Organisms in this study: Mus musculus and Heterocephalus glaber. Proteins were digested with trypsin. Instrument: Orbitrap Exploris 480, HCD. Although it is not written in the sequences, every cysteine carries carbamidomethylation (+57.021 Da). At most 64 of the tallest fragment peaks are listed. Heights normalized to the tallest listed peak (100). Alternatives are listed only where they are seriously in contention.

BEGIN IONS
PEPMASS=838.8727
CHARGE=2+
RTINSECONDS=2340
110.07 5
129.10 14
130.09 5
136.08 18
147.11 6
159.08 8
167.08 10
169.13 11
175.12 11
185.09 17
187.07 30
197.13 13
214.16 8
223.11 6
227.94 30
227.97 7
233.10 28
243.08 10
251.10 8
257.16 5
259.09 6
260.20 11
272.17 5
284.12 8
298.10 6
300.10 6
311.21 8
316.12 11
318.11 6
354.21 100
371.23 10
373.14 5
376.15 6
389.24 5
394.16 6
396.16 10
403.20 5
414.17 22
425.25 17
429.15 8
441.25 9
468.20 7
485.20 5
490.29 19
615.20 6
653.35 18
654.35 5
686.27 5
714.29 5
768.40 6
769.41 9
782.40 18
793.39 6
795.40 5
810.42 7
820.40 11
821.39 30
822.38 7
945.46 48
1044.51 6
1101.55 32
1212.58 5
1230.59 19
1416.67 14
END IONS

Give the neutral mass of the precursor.
Result 1675.731 Da; calc: (m/z − 1.00728) × 2.

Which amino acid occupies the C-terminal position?
K = lysine.

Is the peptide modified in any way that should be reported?
No, none.

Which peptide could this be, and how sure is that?
EMGEEGVYEYTEIK
Match probability: 99%
Could also be: none

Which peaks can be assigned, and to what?
129.10 [y1-H2O], 130.09 [y1-NH3], 136.08 [immonium Y], 147.11 [y1], 233.10 [a2], 243.08 [b2-H2O], 260.20 [y2], 298.10 [int. GEE-H2O], 300.10 [b3-H2O], 316.12 [int. GEE], 318.11 [b3], 371.23 [y3-H2O], 373.14 [int. GEEG], 376.15 [int. EYT-H2O], 389.24 [y3], 394.16 [int. EYT], 429.15 [b4-H2O], 490.29 [y4], 615.20 [b6-H2O], 653.35 [y5], 782.40 [y6], 945.46 [y7], 1044.51 [y8], 1101.55 [y9], 1212.58 [y10-H2O], 1230.59 [y10], 1416.67 [y12]